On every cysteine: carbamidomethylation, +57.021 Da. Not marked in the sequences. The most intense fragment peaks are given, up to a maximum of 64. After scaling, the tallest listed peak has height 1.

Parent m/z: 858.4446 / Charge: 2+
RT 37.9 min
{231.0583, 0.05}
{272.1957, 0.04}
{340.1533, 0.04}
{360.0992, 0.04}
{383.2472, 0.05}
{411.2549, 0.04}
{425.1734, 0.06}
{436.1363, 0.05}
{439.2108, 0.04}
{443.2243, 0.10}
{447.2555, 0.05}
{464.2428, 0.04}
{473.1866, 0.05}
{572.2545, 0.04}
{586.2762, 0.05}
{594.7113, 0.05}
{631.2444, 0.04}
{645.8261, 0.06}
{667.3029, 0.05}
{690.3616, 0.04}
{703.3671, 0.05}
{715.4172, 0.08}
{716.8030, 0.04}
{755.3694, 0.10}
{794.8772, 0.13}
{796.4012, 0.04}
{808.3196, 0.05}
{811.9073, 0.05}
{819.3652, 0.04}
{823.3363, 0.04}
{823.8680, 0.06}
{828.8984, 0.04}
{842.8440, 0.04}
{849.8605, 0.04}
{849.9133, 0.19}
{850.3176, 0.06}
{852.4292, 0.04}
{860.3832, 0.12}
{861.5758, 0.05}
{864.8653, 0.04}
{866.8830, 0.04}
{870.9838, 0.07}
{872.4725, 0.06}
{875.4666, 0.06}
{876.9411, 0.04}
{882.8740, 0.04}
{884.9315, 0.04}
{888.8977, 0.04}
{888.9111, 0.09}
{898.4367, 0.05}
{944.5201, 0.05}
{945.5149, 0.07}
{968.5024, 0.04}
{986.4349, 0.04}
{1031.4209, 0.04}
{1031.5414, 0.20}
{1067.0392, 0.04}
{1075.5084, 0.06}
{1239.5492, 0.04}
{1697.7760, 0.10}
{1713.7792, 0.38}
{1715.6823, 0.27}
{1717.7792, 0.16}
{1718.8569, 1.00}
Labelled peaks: 464.24 (y_9-NH3^2) | 572.25 (b_5) | 715.42 (y_6) | 944.52 (y_9) | 1031.54 (y_10)
Sequence: VIDDELSASAIDAQLR (prob. 90%)
Chemical formula: C72H122N20O28; Calculated monoisotopic mass: 1714.8737 Da; Precursor mass error: +0.5 ppm; Bonds covered: 4 of 15; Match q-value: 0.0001; Neutral mass: 1714.875 Da; Residues whose order the peaks leave open: V1-E5, A8-A10, I11-R16

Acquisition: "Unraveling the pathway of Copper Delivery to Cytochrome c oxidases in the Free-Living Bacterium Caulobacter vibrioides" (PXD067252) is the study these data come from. Taxonomy: Caulobacter vibrioides NA1000. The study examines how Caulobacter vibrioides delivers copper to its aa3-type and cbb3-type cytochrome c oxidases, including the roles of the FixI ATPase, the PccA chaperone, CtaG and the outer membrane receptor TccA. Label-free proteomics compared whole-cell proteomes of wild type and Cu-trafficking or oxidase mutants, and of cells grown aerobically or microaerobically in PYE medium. Sample conditions: strain: NA1000; material: whole cells. Protein digestion was performed with trypsin. Which instrument? timsTOF Pro.